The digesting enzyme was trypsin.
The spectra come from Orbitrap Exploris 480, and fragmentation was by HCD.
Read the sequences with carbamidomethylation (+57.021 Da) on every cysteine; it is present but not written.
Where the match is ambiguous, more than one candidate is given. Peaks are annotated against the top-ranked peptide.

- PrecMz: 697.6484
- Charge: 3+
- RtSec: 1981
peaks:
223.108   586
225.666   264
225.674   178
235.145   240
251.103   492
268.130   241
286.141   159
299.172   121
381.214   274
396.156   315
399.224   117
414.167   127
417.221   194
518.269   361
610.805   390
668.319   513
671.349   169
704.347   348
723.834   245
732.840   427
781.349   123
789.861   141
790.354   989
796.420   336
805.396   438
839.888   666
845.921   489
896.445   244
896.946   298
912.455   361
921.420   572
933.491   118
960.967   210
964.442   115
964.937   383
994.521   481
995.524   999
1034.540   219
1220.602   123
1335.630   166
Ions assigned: 223.108 = a_2, 251.103 = b_2, 396.156 = b_3-H2O, 414.167 = b_3, 417.221 = y_4, 518.269 = y_5, 610.805 = y_11++, 704.347 = y_6, 723.834 = y_13-NH3++, 781.349 = y_14-NH3++, 789.861 = y_14++, 805.396 = y_7, 933.491 = y_8, 964.442 = y_17++, 1034.540 = y_9, 1220.602 = y_11
Top hit: YSYVDENGETKTWTGQGR
Confidence: very likely, 90%
Also possible: none in contention
PTMs: none | Matched intensity: 33% | Bond coverage: 11 of 17 | Measured neutral mass: 2089.923 Da